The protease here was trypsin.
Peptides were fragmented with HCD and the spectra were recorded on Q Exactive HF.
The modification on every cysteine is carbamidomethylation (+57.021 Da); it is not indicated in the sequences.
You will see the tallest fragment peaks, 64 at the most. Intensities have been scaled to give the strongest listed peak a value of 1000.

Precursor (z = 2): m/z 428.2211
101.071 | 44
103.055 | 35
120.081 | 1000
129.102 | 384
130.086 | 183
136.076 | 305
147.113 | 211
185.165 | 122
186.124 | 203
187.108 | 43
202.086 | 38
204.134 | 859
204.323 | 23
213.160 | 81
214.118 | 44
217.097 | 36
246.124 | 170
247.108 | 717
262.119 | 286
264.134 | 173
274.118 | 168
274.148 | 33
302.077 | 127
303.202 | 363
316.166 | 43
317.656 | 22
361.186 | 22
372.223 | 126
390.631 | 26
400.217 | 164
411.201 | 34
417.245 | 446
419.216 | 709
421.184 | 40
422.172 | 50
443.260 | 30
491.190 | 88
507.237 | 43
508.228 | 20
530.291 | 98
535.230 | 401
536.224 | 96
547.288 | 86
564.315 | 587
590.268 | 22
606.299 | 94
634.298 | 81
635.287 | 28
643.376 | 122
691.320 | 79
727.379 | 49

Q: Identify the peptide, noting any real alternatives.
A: QYFNVGK
Reliability: near certain, 99%
Alternatives: n/a

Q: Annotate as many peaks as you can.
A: 120.081 imm(F), 204.134 y2, 419.216 parent-H2O^2+, 564.315 y5, 417.245 y4, 535.230 b4-H2O, 129.102 y1-H2O, 303.202 y3, 136.076 imm(Y), 262.119 int. FN, 147.113 y1, 186.124 y2-H2O, 130.086 y1-NH3, 264.134 a2, 274.118 b2-H2O, 400.217 y4-NH3, 547.288 y5-NH3, 634.298 b5-H2O, 691.320 b6-H2O, 422.172 b3-NH3, 727.379 y6, 101.071 a1, 214.118 int. NV, 187.108 y2-NH3, 421.184 b3-H2O, 411.201 a3, 274.148 y5-NH3^2+, 635.287 b5-NH3, 361.186 int. FNV
Probably mixed in: VLISAPAGK, 2+, precursor 428.27. Ions: 213.160 b2, 372.223 y4, 443.260 y5, 530.291 y6, 643.376 y7